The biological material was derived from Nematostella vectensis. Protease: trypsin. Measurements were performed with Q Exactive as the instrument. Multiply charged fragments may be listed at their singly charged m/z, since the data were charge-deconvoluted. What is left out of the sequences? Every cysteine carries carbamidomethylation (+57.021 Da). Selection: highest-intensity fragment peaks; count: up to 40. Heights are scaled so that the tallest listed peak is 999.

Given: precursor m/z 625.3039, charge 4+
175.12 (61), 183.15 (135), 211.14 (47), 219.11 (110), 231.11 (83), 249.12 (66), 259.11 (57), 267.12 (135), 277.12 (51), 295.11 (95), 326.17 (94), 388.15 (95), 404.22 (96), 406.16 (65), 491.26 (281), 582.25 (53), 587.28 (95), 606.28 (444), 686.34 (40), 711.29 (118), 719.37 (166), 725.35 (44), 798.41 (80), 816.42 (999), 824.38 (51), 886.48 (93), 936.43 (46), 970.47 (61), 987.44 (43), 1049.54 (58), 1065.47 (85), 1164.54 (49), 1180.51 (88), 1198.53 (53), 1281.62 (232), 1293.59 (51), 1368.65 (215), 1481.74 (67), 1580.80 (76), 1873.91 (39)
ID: EFEVGEDKYTIEEIPLDSGATR
Probability: 90%
Calculated monoisotopic mass: 2497.1860 Da
Matched intensity: 61%
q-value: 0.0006
Neutral mass: 2497.186 Da
Order not shown by the fragments: E1-F2, V4-T10, I11-I14, G19-T21
Labelled peaks:
  175.12 y1
  183.15 IP-CO internal
  211.14 IP internal
  249.12 a2
  259.11 b2-H2O
  277.12 b2
  326.17 PLD internal
  388.15 b3-H2O
  404.22 y4
  406.16 b3
  491.26 y5
  606.28 y6
  719.37 y7
  798.41 y8-H2O
  816.42 y8
  1180.51 b10-H2O
  1198.53 b10
  1293.59 b11-H2O